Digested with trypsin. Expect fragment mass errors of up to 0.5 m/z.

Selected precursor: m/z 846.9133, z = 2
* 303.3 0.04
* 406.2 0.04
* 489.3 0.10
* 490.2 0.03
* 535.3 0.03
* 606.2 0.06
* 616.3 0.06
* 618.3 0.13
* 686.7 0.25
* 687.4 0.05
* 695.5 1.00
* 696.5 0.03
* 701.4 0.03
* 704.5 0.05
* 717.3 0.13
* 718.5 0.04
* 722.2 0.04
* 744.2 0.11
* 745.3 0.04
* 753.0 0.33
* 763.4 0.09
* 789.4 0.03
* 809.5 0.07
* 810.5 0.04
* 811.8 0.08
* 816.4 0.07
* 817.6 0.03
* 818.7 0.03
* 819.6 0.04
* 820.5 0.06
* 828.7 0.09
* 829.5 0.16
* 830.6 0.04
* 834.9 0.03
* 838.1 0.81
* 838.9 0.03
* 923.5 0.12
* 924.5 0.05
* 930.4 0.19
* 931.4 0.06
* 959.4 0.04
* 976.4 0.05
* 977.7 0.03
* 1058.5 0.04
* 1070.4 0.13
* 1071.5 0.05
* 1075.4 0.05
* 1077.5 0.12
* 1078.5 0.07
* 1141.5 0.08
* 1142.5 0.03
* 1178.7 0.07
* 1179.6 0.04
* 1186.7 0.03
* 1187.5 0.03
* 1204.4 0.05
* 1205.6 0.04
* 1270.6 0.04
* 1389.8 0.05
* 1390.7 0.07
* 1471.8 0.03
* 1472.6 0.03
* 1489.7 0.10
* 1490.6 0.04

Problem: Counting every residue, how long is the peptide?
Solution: The peptide is 15 residues long.

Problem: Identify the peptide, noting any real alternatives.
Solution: STDPNTFNVVEWVGK [99%]

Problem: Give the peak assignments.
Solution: 303.3 (y3), 489.3 (y4), 618.3 (y5), 717.3 (y6), 816.4 (y7), 930.4 (y8), 1077.5 (y9), 1178.7 (y10), 1389.8 (y12), 695.5 (y12^2), 753.0 (y13^2), 616.3 (b6), 763.4 (b7), 976.4 (b9), 1075.4 (b10), 1204.4 (b11), 1390.7 (b12), 1489.7 (b13), 744.2 (y13-H2O^2), 959.4 (b9-NH3), 1058.5 (b10-NH3), 1186.7 (b11-H2O), 1187.5 (b11-NH3), 1471.8 (b13-H2O), 1472.6 (b13-NH3), 838.1 (p-H2O^2), 490.2 (y4 iso1), 718.5 (y6 iso1), 817.6 (y7 iso1), 931.4 (y8 iso1), 1078.5 (y9 iso1), 1179.6 (y10 iso1), 1205.6 (b11 iso1), 1490.6 (b13 iso1)

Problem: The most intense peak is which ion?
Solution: m/z: 695.5 | Ion: y12^2 | Description: the last 12 residues (PNTFNVVEWVGK), charge 2+

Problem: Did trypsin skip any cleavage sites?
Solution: Zero.

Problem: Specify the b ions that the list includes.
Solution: b6, b7, b9, b10, b11, b12 and b13.